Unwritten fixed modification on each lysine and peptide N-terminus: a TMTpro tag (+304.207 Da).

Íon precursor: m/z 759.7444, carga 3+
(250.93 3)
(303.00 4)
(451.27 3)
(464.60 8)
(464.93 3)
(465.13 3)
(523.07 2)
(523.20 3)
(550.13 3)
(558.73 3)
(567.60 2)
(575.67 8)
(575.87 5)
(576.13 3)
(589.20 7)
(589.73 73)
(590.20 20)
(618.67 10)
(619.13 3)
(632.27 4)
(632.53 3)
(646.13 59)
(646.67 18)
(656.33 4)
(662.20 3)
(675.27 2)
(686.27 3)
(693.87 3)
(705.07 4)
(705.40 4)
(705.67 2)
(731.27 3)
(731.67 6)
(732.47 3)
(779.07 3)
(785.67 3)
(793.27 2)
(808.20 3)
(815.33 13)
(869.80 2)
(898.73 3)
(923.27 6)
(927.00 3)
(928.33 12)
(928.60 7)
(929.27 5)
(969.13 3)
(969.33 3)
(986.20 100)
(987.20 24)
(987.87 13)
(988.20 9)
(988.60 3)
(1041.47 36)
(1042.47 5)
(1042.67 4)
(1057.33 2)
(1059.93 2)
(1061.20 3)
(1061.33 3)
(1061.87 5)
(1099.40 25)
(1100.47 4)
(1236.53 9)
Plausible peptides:
1) AFYEILHLPNLTEEQR - 99%
Chemical formula: C98[13C]7H162N24[15N]2O30
Precursor error: -0.5 ppm
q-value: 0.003
Protein: Immunoglobulin G-binding protein A (spa, P38507)
Location: 281-296
Cleavage: one end was not made by the enzyme
Fragment assignments:
y2: 303.00
b2: 523.20
y9++: 550.13
b7++: 589.73
y10++: 618.67
b8++: 646.13
y5: 662.20
y11++: 675.27
b3: 686.27
b4: 815.33
b5: 928.33
y8: 986.20
y8 isotope: 987.20
b14++: 987.87
b6: 1041.47
b6 isotope: 1042.47
y9: 1099.40
y9 isotope: 1100.47
y10: 1236.53

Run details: The sample under study is from Homo sapiens. Experimental condition: material: pluripotent stem cell chromatin; extract: anti-PCGF3+5 chromatin immunoprecipitation (RIME). Digestion: trypsin. Spectra were recorded on Orbitrap Fusion Lumos using CID fragmentation. Fragment masses are of low resolution, good to about 0.5 m/z.